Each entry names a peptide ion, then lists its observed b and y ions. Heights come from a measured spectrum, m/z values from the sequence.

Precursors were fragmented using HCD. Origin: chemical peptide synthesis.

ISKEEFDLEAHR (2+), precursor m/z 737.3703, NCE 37
175.119 70 "y1";
201.123 11 "b2";
312.178 15 "y2";
383.215 58 "y3";
458.261 10 "b4";
512.258 26 "y4";
625.342 93 "y5";
637.312 23 "y10++";
680.828 10 "y11++";
740.369 49 "y6";
887.437 85 "y7";
1016.480 86 "y8";
1145.522 100 "y9";
1273.617 10 "y10";
1360.649 7 "y11"

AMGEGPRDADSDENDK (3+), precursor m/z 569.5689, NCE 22
147.113 1 "y1";
203.085 11 "b2";
260.106 2 "b3";
354.146 1 "y6++";
376.183 1 "y3";
389.149 2 "b4";
411.659 1 "y7++";
443.198 1 "b9++";
446.170 1 "b5";
500.711 1 "b10++";
505.225 1 "y4";
544.227 1 "b11++";
601.741 1 "b12++";
620.252 1 "y5";
631.268 3 "y11++";
659.779 12 "y12++";
707.284 1 "y6";
724.300 4 "y13++";
752.811 100 "y14++";
780.797 1 "b15++";
818.331 6 "y15++";
822.311 1 "y7"

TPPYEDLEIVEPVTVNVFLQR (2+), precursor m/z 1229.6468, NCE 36
175.119 18 "y1";
199.108 24 "b2";
296.160 12 "b3";
303.178 6 "y2";
416.262 7 "y3";
459.224 12 "b4";
563.330 11 "y4";
588.266 6 "b5";
662.398 5 "y5";
703.293 6 "b6";
757.440 2 "y13++";
776.441 13 "y6";
816.377 13 "b7";
875.510 7 "y7";
945.420 14 "b8";
976.557 11 "y8";
1058.504 6 "b9";
1075.626 3 "y9";
1172.679 100 "y10";
1179.123 4 "y20++";
1301.721 46 "y11";
1400.790 47 "y12";
1513.874 28 "y13";
1642.916 15 "y14";
1756.000 9 "y15";
1871.027 6 "y16"

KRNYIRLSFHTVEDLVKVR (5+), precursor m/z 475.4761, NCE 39
175.119 86 "y1";
201.645 3 "y3++";
251.179 4 "y4++";
274.187 44 "y2";
307.721 5 "y5++";
365.235 3 "y6++";
402.282 100 "y3";
416.251 3 "b6++";
429.756 3 "y7++";
439.251 13 "b10+++";
472.933 18 "b11+++";
479.290 7 "y8++";
501.351 32 "y4";
516.309 16 "b8++";
548.970 5 "b13+++";
587.313 12 "b14+++";
589.843 34 "b9++";
614.435 9 "y5";
658.373 24 "b10++";
708.897 5 "b11++";
729.462 10 "y6";
822.952 4 "b13++";
858.504 16 "y7";
880.466 19 "b14++"

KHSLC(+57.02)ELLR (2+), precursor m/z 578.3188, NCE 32
175.119 11 "y1";
266.161 14 "b2";
288.203 2 "y2";
353.193 2 "b3";
401.287 5 "y3";
466.277 1 "b4";
514.271 81 "y8++";
530.330 2 "y4";
690.360 11 "y5";
755.350 1 "b6";
803.444 23 "y6";
868.435 2 "b7";
890.476 100 "y7";
981.519 1 "b8";
1027.535 19 "y8"

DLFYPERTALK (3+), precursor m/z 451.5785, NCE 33
147.113 18 "y1";
229.118 13 "b2";
260.197 4 "y2";
376.187 1 "b3";
407.743 65 "y7++";
432.282 1 "y4";
489.274 26 "y8++";
562.809 8 "y9++";
588.383 7 "y5";
717.425 7 "y6";
814.478 100 "y7";
977.541 4 "y8"

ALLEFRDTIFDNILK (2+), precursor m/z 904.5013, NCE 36
147.113 70 "y1";
185.128 38 "b2";
260.197 71 "y2";
298.213 10 "b3";
373.281 13 "y3";
427.255 9 "b4";
487.324 14 "y4";
661.343 5 "b11++";
730.425 10 "b6";
749.419 7 "y6";
845.452 17 "b7";
946.499 22 "b8";
1059.583 34 "b9";
1321.679 100 "b11";
1435.722 87 "b12";
1548.806 8 "b13"

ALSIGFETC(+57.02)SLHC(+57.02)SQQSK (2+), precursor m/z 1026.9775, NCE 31
147.113 8 "y1";
185.128 55 "b2";
234.145 39 "y2";
272.160 100 "b3";
362.203 27 "y3";
442.266 8 "b5";
490.262 8 "y4";
577.294 45 "y5";
668.293 17 "y11++";
718.377 6 "b7";
732.814 14 "y12++";
737.325 86 "y6";
806.348 28 "y13++";
834.859 63 "y14++";
874.384 95 "y7";
891.401 44 "y15++";
934.917 60 "y16++";
987.468 22 "y8";
1074.500 40 "y9";
1234.530 38 "y10";
1316.630 7 "b12";
1335.578 44 "y11";
1464.621 29 "y12";
1476.661 6 "b13";
1668.710 22 "y14"

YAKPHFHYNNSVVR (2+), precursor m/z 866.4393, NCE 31
175.119 8 "y1";
274.187 2 "y2";
363.203 2 "b3";
460.255 2 "b4";
494.752 1 "y8++";
568.286 5 "y9++";
574.331 1 "y5";
597.314 6 "b5";
636.815 19 "y10++";
680.315 1 "b11++";
685.342 100 "y11++";
688.374 6 "y6";
744.383 6 "b6";
749.389 19 "y12++";
784.908 3 "y13++";
851.437 16 "y7";
881.442 3 "b7";
988.496 30 "y8";
1044.505 1 "b8";
1135.564 28 "y9";
1272.623 11 "y10";
1369.676 37 "y11";
1458.691 1 "b12";
1557.760 2 "b13"

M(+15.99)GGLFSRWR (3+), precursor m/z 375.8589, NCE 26
175.119 9 "y1";
205.064 4 "b2";
259.153 3 "y3++";
262.086 1 "b3";
302.669 51 "y4++";
361.198 6 "y2";
375.170 2 "b4";
376.204 85 "y5++";
432.746 17 "y6++";
461.256 34 "y7++";
489.767 100 "y8++"

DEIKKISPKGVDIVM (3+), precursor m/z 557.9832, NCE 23
150.058 46 "y1";
245.077 1 "b2";
249.127 9 "y2";
358.161 1 "b3";
362.211 1 "y3";
407.737 1 "b7++";
456.263 1 "b8++";
486.256 1 "b4";
520.311 1 "b9++";
598.356 1 "b11++";
614.351 1 "b5";
655.869 6 "b12++";
712.411 88 "b13++";
714.436 1 "y13++";
727.435 1 "b6";
761.946 100 "b14++";
814.467 1 "b7";
1039.615 1 "b9"